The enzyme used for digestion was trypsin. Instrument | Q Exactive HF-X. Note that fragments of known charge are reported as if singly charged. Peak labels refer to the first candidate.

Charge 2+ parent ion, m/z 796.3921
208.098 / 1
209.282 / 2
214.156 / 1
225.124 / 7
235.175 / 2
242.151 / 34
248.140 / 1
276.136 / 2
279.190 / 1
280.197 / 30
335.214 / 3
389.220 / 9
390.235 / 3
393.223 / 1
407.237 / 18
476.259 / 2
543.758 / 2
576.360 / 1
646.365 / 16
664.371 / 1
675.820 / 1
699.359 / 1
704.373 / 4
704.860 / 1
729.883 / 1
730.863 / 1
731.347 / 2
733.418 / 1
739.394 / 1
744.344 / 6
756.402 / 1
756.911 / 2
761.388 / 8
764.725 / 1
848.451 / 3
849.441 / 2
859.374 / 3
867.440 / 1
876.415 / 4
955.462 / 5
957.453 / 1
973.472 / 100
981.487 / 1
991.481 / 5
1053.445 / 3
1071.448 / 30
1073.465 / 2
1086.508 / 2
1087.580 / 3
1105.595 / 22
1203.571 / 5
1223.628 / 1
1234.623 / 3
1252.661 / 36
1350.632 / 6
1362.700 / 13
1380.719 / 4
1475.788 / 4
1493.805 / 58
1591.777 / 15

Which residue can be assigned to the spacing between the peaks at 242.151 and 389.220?
The distance between the peaks is 147.069, which fits the residue mass of phenylalanine (F), 147.068.

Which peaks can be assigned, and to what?
407.237 -> y3 +PER(+6), 744.344 -> y6 +GIS(ph), 859.374 -> y7 +D, 1071.448 -> y9 +PD, 1203.571 -> y10 +K(+4), 1350.632 -> y11 +F, 675.820 -> y11^2+, 242.151 -> b2 +IQ, 389.220 -> b3 +F, 733.418 -> b6 +K(+4)PD, 848.451 -> b7 +D, 476.259 -> y4-98, 646.365 -> y6-98, 761.388 -> y7-98, 876.415 -> y8-98, 973.472 -> y9-98, 1053.445 -> y9-18, 1105.595 -> y10-98, 1252.661 -> y11-98, 1380.719 -> y12-98, 731.347 -> y12-17^2+, 225.124 -> b2-17, 1087.580 -> b10-98, 214.156 -> a2, 1591.777 -> p, 248.140 -> internal-QF-28, 276.136 -> internal-QF, 280.197 -> internal-FK(+4)

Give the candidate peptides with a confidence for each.
IQFK(+4)PDDGIS(ph)PER(+6)
Chance of being right: 99%
Not ruled out: none

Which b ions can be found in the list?
b2, b3, b6 and b7.

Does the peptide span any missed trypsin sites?
None present.

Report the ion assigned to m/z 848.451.
Assignment for m/z 848.451: b7, i.e. the first 7 residues (IQFKPDD), charge 1+.

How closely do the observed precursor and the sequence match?
Error in ppm: +0.5 (calculated m/z 796.3917).